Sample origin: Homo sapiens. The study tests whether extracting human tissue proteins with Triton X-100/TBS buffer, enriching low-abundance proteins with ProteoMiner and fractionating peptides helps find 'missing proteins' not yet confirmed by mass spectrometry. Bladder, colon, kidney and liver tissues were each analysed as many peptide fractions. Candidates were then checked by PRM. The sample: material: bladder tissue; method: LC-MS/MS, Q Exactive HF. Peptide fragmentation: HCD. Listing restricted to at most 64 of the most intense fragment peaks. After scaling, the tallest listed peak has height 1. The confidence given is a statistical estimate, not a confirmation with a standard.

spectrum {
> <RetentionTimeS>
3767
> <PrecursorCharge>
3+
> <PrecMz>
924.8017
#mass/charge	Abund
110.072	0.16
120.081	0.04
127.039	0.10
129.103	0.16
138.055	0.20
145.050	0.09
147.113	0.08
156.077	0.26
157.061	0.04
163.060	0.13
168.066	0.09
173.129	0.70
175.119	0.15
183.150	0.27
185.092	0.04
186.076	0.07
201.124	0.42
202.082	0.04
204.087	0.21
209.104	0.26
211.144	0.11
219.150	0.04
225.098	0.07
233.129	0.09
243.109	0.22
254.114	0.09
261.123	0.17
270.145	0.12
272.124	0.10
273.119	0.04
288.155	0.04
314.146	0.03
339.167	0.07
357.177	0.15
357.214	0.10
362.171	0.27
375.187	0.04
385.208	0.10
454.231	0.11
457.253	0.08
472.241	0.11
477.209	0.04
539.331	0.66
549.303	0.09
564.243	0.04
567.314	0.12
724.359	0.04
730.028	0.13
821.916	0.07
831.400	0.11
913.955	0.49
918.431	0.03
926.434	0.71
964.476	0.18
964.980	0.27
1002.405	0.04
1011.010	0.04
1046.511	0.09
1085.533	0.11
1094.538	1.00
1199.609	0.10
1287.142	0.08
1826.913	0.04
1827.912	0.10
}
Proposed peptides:
1. TVSSPIPYTPSPSSSRPISPGLSYASH (secure, 99%)
Calculated mass: 2771.3766 Da
Precursor mass error: +2.4 ppm
Bond coverage: 16 of 26
Protein match: Coiled-coil domain-containing protein 6 (CCDC6, Q16204)
Location: 349-375
Annotation: H immonium = 110.072, y1 = 156.077, a2 = 173.129, int(PI-CO) = 183.150, int(SP) = 185.092, b2 = 201.124, int(PI) = 211.144, y2-H2O = 225.098, int(PY-CO) = 233.129, y2 = 243.109, int(SSP-H2O) = 254.114, int(PY) = 261.123, b3-H2O = 270.145, int(SSP) = 272.124, b3 = 288.155, y3 = 314.146, y6²⁺ = 339.167, b4-H2O = 357.177, int(PYT) = 362.171, b4 = 375.187, int(SSPI) = 385.208, b5-H2O = 454.231, b5 = 472.241, y4 = 477.209, y5 = 564.243, b6-H2O = 567.314, y16²⁺ = 821.916, y8 = 831.400, y18²⁺ = 913.955, y9 = 918.431, y19²⁺ = 964.476, y19²⁺ 13C = 964.980, y21-H2O²⁺ = 1085.533, y21²⁺ = 1094.538, y23²⁺ = 1199.609, y18 = 1826.913